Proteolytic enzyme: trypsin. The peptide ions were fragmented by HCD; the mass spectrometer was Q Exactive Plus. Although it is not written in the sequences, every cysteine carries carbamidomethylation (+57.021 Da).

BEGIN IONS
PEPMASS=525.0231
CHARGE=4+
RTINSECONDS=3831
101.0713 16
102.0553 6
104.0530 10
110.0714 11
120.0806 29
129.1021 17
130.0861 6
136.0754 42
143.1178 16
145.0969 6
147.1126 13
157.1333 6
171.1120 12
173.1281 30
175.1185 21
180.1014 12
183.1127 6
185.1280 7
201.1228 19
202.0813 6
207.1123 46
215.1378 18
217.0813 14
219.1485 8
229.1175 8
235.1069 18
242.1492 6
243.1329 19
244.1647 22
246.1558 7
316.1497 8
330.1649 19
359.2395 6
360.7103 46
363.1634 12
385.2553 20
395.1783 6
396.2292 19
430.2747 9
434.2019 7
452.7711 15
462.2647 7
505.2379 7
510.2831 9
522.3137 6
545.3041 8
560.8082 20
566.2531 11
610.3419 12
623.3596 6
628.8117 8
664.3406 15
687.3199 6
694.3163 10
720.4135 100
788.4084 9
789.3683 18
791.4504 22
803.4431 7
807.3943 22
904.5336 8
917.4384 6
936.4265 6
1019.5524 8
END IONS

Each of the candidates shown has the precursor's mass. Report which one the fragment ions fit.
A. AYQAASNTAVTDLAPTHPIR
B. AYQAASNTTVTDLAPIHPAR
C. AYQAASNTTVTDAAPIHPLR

AYQAASNTAVTDLAPTHPIR (A). Matches among the b and y ions: 18 for A, 6 for B and 7 for C.

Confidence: 99%
Marked peaks:
101.0713: immonium Q
110.0714: immonium H
136.0754: immonium Y
143.1178: internal AV-28
157.1333: internal LA-28
171.1120: internal AV
173.1281: internal VT-28
175.1185: y1
183.1127: internal VT-18
185.1280: internal LA
201.1228: internal VT
202.0813: internal SN
207.1123: a2
217.0813: internal TD
229.1175: internal DL
235.1069: b2
316.1497: internal VTD
330.1649: internal TDL
360.7103: y6^2
363.1634: b3
385.2553: y3
396.2292: y7^2
434.2019: b4
452.7711: y8^2
505.2379: b5
510.2831: y9^2
522.3137: y4
560.8082: y10^2
610.3419: y11^2
623.3596: y5
720.4135: y6
788.4084: y15-17^2
791.4504: y7
904.5336: y8
1019.5524: y9